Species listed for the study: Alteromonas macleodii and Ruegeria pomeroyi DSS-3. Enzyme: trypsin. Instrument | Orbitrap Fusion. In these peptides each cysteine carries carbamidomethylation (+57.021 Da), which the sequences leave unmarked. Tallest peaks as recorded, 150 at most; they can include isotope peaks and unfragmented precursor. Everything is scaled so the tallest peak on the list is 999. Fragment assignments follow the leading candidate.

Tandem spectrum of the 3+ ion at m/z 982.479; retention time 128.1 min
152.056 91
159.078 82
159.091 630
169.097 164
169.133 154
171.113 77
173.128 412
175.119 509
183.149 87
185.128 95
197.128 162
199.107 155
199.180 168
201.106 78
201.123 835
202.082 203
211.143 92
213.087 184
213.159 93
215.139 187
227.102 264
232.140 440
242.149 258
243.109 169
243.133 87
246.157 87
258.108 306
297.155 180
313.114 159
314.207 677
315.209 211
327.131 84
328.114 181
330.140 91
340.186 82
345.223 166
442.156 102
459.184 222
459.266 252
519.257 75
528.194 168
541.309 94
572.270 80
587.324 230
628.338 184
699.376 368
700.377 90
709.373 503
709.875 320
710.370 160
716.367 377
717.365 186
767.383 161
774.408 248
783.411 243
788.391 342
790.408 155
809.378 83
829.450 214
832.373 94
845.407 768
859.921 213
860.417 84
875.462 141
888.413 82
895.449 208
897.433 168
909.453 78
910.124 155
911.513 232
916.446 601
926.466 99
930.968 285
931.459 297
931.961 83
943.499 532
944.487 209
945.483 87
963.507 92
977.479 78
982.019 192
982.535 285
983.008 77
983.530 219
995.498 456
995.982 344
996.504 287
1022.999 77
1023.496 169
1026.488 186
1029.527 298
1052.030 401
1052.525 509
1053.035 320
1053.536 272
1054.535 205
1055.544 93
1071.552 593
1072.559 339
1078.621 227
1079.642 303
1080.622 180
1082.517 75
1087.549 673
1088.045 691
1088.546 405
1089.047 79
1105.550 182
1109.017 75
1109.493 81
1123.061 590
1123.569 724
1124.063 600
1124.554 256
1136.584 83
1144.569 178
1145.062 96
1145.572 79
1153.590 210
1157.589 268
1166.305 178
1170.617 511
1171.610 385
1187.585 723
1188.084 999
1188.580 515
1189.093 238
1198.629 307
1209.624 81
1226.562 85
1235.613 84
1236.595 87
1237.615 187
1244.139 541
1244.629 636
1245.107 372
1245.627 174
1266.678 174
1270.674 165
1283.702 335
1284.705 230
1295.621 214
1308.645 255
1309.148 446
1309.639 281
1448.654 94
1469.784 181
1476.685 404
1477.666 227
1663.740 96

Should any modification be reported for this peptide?
No modification to report.

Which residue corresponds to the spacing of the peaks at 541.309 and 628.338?
Gap of 87.029 observed, consistent with residue mass 87.032 for serine (S).

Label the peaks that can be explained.
159.091 [imm W], 175.119 [y1], 232.140 [y2], 328.114 [int. PDD], 345.223 [y3], 459.266 [y4], 528.194 [int. PDDAE], 541.309 [b5], 587.324 [y5], 628.338 [b6], 699.376 [b7], 700.377 [b7 isotope], 716.367 [y6], 717.365 [y6 isotope], 829.450 [y7], 888.413 [b16++], 916.446 [y15-NH3++], 926.466 [y8-NH3], 943.499 [y8], 1026.488 [b10], 1071.552 [y9], 1072.559 [y9 isotope], 1153.590 [y10-NH3], 1170.617 [y10], 1226.562 [b12], 1266.678 [y11-NH3], 1283.702 [y11], 1284.705 [y11 isotope], 1469.784 [y12]

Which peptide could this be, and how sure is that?
GRVEVSAPDDAESYWLVQNLEQNLGR [almost certain, 99%]